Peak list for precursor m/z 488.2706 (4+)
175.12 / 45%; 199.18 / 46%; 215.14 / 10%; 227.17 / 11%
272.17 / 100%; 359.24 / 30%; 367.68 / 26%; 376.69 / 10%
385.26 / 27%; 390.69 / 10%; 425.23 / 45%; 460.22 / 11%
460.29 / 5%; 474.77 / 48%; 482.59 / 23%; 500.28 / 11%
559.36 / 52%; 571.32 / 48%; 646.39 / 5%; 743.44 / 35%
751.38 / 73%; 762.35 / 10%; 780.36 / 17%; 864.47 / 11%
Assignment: KVHNELQVMQPSSILAR, favoured, 75%; else KVHNEIQVMQPSSILAR, outside chance, 10%
Leucine and isoleucine cannot be told apart here.
Observed mass: 1949.053 Da
Peak labels for the leading candidate: 175.12 (y1+), 359.24 (y3+), 559.36 (y5+), 646.39 (y6+), 743.44 (y7+), 425.23 (b7++), 474.77 (b8++)

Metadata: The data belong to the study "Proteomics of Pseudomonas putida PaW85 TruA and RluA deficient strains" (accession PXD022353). The sample analysed here came from Pseudomonas putida KT2440. Sample conditions: strain: PaW85 (KT2440 isogenic); material: whole cells; genotype: rluA deletion; medium: M9 glucose + casamino acids; time: mid-log phase. The peptides come from proteins digested with trypsin. Measured on LTQ Orbitrap XL.